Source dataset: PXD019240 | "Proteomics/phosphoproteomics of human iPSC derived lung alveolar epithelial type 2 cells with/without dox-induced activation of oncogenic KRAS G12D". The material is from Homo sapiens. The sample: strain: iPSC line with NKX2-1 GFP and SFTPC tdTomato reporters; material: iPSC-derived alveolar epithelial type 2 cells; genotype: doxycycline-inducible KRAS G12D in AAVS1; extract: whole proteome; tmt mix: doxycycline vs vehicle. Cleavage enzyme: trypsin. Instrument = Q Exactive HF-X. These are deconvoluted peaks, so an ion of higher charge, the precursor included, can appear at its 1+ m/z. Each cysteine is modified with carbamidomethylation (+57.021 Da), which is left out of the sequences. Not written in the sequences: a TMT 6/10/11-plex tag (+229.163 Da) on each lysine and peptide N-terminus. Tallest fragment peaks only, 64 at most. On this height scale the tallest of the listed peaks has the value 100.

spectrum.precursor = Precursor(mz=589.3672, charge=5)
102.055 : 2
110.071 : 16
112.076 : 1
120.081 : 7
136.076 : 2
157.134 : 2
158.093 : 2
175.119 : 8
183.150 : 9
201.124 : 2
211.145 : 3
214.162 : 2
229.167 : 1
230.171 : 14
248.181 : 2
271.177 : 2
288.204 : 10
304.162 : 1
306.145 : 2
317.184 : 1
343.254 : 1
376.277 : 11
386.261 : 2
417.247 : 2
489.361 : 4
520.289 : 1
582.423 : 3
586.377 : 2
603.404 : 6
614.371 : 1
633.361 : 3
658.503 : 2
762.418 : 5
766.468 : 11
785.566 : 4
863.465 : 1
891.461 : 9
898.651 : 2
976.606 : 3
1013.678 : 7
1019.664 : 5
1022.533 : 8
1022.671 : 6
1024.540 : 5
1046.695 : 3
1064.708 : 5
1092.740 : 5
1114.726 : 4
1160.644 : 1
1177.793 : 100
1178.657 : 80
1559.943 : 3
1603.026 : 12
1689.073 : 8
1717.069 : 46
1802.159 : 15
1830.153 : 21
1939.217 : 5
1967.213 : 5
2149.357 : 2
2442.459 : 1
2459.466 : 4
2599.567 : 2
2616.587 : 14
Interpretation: KVVLDTMKNIHPIYNIK, 0.99
PTMs: only the fixed ones | Bonds covered: 12 of 16 | Protein: KRR1 small subunit processome component homolog (KRR1, Q13601) | Protein positions: 204-220 | Taxon: Homo sapiens | Residues whose order the peaks leave open: K1-V3, M7-K8, P12-I13
Ion assignments: 110.071 is imm H; 136.076 is imm Y; 230.171 is intact tag; 376.277 is y1; 489.361 is y2; 586.377 is y3-NH3; 603.404 is y3; 658.503 is a2; 766.468 is y4; 785.566 is b3; 898.651 is b4; 976.606 is y6; 1013.678 is b5; 1114.726 is b6; 1603.026 is b8; 1689.073 is a9; 1717.069 is b9; 1802.159 is a10; 1830.153 is b10; 1939.217 is a11; 1967.213 is b11